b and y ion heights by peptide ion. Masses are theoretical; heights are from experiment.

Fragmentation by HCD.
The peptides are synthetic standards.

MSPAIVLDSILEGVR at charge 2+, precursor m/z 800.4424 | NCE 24
```
175.1190[67.7] y1
331.2088[43.2] y3
460.2514[37.9] y4
573.3355[33.4] y5
686.4196[20.5] y6
691.4061[21.3] y13^2
773.4516[44.6] y7
888.4785[71.0] y8
1001.5626[100.0] y9
1100.6310[90.3] y10
1213.7151[17.4] y11
1284.7522[14.6] y12
1381.8049[15.9] y13
```

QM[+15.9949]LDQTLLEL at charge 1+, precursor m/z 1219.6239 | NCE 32
```
276.1013[86.2] b2
374.2286[10.8] y3
389.1853[53.7] b3
504.2122[100.0] b4
632.2708[37.6] b5
716.4189[11.5] y6
733.3185[46.2] b6
846.4026[58.8] b7
959.4866[19.4] b8
1088.5293[12.5] b9
```

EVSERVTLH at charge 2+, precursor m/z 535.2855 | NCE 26
```
156.0768[100.0] y1
229.1183[7.4] b2
269.1608[11.2] y2
313.1927[1.4] y5^2
370.2085[5.6] y3
377.7140[0.6] y6^2
401.2087[1.1] b7^2
421.2299[10.6] y7^2
457.7507[1.1] b8^2
469.2769[2.1] y4
470.7642[14.1] y8^2
601.2940[2.4] b5
625.3780[4.1] y5
700.3624[5.3] b6
754.4206[3.3] y6
801.4101[12.8] b7
841.4526[37.4] y7
914.4942[76.6] b8
940.5211[1.5] y8
```

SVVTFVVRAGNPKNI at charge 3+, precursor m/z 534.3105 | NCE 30
```
132.1019[28.5] y1
187.1077[66.1] b2
246.1448[6.5] y2
286.1761[13.4] b3
471.2926[21.3] y4
484.7854[7.0] y9^2
534.2922[65.1] b5
585.3355[7.2] y5
607.8538[38.9] y11^2
633.3607[11.3] b6
658.3777[75.1] y12^2
707.9119[100.0] y13^2
735.4148[12.4] b14^2
```

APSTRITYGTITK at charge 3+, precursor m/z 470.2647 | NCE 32
```
147.1128[27.3] y1
169.0972[9.2] b2
248.1605[25.8] y2
256.1292[1.3] b3
361.2445[4.7] y3
513.2780[2.4] b5
519.3137[7.2] y5
577.3324[15.6] y10^2
581.3168[2.0] b11^2
620.8484[100.0] y11^2
669.3748[34.9] y12^2
682.3770[5.7] y6
783.4247[4.1] y7
```

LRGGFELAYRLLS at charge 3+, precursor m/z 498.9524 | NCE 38
```
106.0499[12.7] y1
219.1339[3.4] y2
266.1555[0.7] b5^2
270.1924[5.5] b2
327.2139[0.8] b3
330.6768[3.1] b6^2
384.2354[7.9] b4
387.2189[0.7] b7^2
488.3191[9.3] y4
531.3038[33.0] b5
582.3196[44.5] b10^2
638.8617[6.9] b11^2
651.3824[54.3] y5
660.3464[100.0] b6
695.4037[1.6] b12^2
722.4196[63.8] y6
773.4304[15.1] b7
835.5036[12.5] y7
844.4676[4.6] b8
964.5462[0.8] y8
1007.5309[1.6] b9
```

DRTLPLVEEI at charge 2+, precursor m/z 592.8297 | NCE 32
```
132.1019[71.2] y1
261.1445[12.9] y2
272.1353[2.6] b2
292.1635[20.1] b5^2
348.7056[4.4] b6^2
373.1830[8.3] b3
390.1871[7.1] y3
398.2398[14.3] b7^2
462.7611[13.7] b8^2
486.2671[36.9] b4
489.2555[2.5] y4
535.3162[4.0] y9^2
583.3198[4.0] b5
696.4039[100.0] b6
699.3923[5.9] y6
795.4723[92.7] b7
924.5149[85.7] b8
1053.5575[27.5] b9
```

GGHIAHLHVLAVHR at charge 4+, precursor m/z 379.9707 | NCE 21
```
156.5926[22.3] y2^2
175.1190[22.9] y1
206.1268[18.2] y3^2
241.6453[8.9] y4^2
252.1091[21.5] b3
277.8365[16.2] y7^3
287.1483[18.6] b6^2
298.1874[11.2] y5^2
312.1779[99.7] y2
315.5311[25.0] y8^3
343.6903[17.2] b7^2
345.8664[22.7] b10^3
347.7216[15.4] y6^2
361.2174[9.7] y9^3
369.5454[13.5] b11^3
384.8965[17.5] y10^3
411.2463[37.6] y3
412.2197[86.8] b8^2
416.2510[45.5] y7^2
422.5912[33.5] y11^3
436.2303[12.4] b5
461.7539[100.0] b9^2
468.2775[21.8] y12^3
482.2834[83.4] y4
518.2960[63.8] b10^2
553.8145[80.2] b11^2
573.2892[25.5] b6
595.3674[21.0] y5
```

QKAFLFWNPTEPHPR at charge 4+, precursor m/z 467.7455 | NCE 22
```
159.0936[25.9] immonium W
253.6453[15.6] y4^2
272.1717[10.8] y2
278.4803[11.4] y7^3
294.6788[2.4] b5^2
368.2130[3.1] b6^2
378.5211[14.9] y9^3
417.2169[100.0] y7^2
427.5439[3.3] y10^3
461.2527[11.9] b7^2
465.2386[3.3] y11^3
474.2383[47.7] y8^2
506.2834[20.8] y4
567.2780[19.4] y9^2
588.3504[3.9] b5
635.3260[11.3] y5
640.8122[3.5] y10^2
735.4188[15.3] b6
833.4265[17.8] y7
```

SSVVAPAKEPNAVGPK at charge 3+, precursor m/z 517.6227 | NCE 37
```
147.1128[49.6] y1
175.0713[26.5] b2
244.1656[25.6] y2
274.1397[15.3] b3
301.1870[35.1] y3
373.2082[6.8] b4
400.2554[6.0] y4
470.2665[24.0] y9^2
505.7851[12.5] y10^2
554.3115[81.1] y11^2
585.3355[9.8] y6
589.8300[38.2] y12^2
612.3351[5.5] b7
682.3882[100.0] y7
811.4308[45.6] y8
939.5258[22.8] y9
1010.5629[17.9] y10
1107.6157[16.1] y11
```

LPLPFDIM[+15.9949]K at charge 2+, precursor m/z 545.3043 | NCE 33
```
147.1128[24.6] y1
211.1441[72.8] b2
294.1482[12.1] y2
324.2282[13.5] b3
383.6938[29.5] y6^2
407.2323[10.4] y3
440.2359[6.3] y7^2
488.7622[15.2] y8^2
522.2592[4.3] y4
669.3276[6.4] y5
683.3763[4.4] b6
766.3804[100.0] y6
879.4645[21.7] y7
976.5172[9.4] y8
```